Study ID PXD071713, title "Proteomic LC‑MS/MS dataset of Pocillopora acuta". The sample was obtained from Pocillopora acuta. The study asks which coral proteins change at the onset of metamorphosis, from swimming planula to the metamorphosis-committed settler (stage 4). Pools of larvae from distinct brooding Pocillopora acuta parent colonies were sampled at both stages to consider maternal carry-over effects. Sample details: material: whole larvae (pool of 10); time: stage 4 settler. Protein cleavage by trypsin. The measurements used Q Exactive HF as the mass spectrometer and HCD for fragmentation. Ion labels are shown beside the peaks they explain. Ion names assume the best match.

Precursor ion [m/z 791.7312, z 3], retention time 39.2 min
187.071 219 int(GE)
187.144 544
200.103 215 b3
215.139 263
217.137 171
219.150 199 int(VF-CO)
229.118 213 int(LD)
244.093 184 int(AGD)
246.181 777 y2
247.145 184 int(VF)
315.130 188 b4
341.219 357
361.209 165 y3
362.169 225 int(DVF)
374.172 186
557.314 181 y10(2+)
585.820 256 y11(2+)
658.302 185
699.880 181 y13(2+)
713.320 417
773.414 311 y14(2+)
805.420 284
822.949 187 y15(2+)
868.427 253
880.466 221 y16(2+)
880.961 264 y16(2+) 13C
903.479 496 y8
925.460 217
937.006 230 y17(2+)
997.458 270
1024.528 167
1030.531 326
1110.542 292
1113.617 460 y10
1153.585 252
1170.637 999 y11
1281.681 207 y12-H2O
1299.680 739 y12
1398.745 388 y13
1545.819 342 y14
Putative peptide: AAGDGELDVFVEGPLGEEKVDVK
Assignment confidence: firm, 99%
Molecular formula: C104H165N25O38
Theoretical neutral mass: 2372.1747 Da
Mass error: -1.2 ppm
Intensity explained: 66%
Bond coverage: 13 of 22
Observed mass: 2372.172 Da